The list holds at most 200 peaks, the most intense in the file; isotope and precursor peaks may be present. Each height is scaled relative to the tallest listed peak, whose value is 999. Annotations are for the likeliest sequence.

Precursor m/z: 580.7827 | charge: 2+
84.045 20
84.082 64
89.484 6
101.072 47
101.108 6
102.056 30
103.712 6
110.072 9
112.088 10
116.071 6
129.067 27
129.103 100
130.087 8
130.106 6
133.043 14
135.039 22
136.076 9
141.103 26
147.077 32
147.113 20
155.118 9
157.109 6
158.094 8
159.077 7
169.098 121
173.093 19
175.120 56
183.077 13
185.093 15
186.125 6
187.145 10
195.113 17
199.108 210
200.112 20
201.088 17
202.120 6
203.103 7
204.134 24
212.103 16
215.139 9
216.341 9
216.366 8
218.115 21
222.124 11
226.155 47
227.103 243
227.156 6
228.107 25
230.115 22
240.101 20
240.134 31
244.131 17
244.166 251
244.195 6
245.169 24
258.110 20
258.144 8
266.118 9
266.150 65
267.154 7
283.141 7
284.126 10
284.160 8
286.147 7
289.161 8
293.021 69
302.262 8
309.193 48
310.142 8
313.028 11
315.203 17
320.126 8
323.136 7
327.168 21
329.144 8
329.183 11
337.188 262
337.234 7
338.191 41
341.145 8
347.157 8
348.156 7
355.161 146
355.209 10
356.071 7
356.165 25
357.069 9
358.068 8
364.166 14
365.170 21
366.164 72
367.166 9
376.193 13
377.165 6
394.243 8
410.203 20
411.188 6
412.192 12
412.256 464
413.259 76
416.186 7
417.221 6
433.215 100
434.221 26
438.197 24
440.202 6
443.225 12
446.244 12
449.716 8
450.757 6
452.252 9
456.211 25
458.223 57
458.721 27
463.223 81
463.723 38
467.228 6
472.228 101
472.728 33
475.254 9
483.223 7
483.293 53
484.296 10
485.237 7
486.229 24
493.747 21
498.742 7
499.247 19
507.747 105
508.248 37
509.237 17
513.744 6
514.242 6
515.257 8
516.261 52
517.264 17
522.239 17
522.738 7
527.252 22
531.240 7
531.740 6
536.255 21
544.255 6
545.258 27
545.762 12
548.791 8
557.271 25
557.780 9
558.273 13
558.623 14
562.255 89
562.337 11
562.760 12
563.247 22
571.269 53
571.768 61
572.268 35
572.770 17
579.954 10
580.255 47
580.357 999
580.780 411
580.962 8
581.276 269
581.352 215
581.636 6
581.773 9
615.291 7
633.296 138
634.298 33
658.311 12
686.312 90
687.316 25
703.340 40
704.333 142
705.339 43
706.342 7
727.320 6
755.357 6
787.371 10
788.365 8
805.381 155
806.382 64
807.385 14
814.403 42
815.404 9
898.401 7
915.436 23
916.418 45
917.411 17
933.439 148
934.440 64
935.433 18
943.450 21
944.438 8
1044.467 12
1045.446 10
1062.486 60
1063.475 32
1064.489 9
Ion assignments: 580.780 precursor++, 507.747 b9++, 472.228 b8++, 686.312 b6, 463.223 b8-H2O++, 84.082 imm(K-NH3), 458.223 y5-NH3, 814.403 b7, 463.723 b8-H2O++ isotope, 508.248 b9++ isotope, 472.728 b8++ isotope, 147.077 y2, 102.056 imm(E), 129.067 y2-H2O, 557.271 b5, 687.316 b6 isotope, 486.229 b4, 527.252 b10-H2O++, 943.450 b8, 536.255 b10++, 218.115 y3, 84.045 imm(E-H2O), 558.273 b5 isotope, 658.311 y7-NH3, 112.088 imm(R-NH3), 815.404 b7 isotope, 475.254 y5, 329.144 y4-H2O, 347.157 y4, 286.147 b2, 498.742 b9-H2O++, 101.108 imm(K)
Shortlist:
1) REAEAEKEAGA | 90%
PTMs: none; Mass error: +3.4 ppm; Intensity explained: 17%; Precursor neutral mass: 1159.551 Da

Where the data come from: Source organism: Ectocarpus siliculosus. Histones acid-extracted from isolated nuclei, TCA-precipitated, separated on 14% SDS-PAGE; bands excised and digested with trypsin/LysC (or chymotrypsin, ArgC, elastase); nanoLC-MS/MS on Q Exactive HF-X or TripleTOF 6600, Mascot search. Conditions of this sample: strain: Ec32; material: histones from isolated nuclei; extract: acid-extracted histones, SDS-PAGE gel band, protease digest. Enzyme: trypsin. MS instrument: Q Exactive HF-X | fragmentation: HCD.